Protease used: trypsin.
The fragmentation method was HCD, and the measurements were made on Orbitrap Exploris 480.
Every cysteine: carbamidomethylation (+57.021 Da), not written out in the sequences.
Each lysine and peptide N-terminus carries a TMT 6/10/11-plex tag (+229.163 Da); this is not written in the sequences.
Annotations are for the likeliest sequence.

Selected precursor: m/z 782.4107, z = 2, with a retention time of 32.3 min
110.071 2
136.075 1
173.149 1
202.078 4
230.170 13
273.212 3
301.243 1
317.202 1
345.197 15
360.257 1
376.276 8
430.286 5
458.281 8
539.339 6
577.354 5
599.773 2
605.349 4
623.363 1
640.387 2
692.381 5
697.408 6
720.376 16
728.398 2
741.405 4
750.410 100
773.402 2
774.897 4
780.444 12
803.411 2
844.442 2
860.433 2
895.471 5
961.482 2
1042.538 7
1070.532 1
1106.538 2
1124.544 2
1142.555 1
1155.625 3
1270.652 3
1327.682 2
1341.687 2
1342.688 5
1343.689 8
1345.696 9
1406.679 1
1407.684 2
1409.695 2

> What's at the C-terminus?
That is lysine (K).

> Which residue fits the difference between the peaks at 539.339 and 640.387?
For a gap of 101.048, the match is threonine (T), with residue mass 101.048.

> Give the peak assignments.
376.276 y1; 539.339 y2; 640.387 y3; 697.408 y4; 844.442 y5; 1106.538 y7; 345.197 b1; 458.281 b2; 605.349 b3; 720.376 b4; 623.363 y3-NH3; 780.444 y5-CH4SO; 895.471 y6-CH4SO; 1042.538 y7-CH4SO; 1155.625 y8-CH4SO; 803.411 b5-CH4SO; 860.433 b6-CH4SO; 961.482 b7-CH4SO; 1124.544 b8-CH4SO; 317.202 a1; 430.286 a2; 577.354 a3; 692.381 a4; 750.410 prec-CH4SO++; 773.402 prec-H2O++; 136.075 imm. Y; 230.170 intact tag

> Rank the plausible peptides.
DIFDM[Oxidation]GTYK [confident, 99%]